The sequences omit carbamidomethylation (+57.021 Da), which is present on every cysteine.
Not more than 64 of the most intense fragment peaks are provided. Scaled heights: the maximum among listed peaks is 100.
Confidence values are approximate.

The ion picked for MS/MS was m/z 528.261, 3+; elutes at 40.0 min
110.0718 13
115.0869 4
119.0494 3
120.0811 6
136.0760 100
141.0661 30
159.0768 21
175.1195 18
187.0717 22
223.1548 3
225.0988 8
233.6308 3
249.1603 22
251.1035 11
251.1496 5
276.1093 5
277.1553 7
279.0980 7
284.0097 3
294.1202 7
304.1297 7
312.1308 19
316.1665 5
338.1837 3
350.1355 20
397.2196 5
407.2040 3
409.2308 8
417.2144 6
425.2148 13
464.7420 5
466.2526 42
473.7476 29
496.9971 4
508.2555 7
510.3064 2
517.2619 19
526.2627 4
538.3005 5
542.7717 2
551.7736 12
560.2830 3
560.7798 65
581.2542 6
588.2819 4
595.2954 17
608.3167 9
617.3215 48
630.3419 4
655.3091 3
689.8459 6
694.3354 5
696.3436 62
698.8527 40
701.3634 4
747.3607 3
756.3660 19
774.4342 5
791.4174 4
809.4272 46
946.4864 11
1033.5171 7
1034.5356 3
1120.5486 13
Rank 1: ADYLSSHLTEGPHR, 99%
PTMs: none | Calculated mass: 1581.7536 Da | From protein: Tudor-interacting repair regulator protein (NUDT16L1, Q9BRJ7) | Residues: 94-107 | Measured neutral mass: 1581.761 Da
What each peak is: 110.0718 (imm. H), 136.0760 (imm. Y), 159.0768 (a2), 175.1195 (y1), 187.0717 (b2), 223.1548 (HL-CO internal), 225.0988 (SH internal), 233.6308 (y4(2+)), 249.1603 (YL-CO internal), 251.1035 (DY-CO internal), 251.1496 (HL internal), 277.1553 (YL internal), 279.0980 (DY internal), 294.1202 (SSH-H2O internal), 312.1308 (SSH internal), 338.1837 (SHL internal), 350.1355 (b3), 409.2308 (y3), 425.2148 (LSSH internal), 464.7420 (y8-H2O(2+)), 466.2526 (y4), 473.7476 (y8(2+)), 508.2555 (y9-H2O(2+)), 517.2619 (y9(2+)), 551.7736 (y10-H2O(2+)), 560.7798 (y10(2+)), 595.2954 (y5), 608.3167 (y11-H2O(2+)), 617.3215 (y11(2+)), 689.8459 (y12-H2O(2+)), 696.3436 (y6), 698.8527 (y12(2+)), 747.3607 (y13-H2O(2+)), 756.3660 (y13(2+)), 791.4174 (y7-H2O), 809.4272 (y7), 946.4864 (y8), 1033.5171 (y9), 1120.5486 (y10)

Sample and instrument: Species of origin: Homo sapiens. Frag. method: HCD.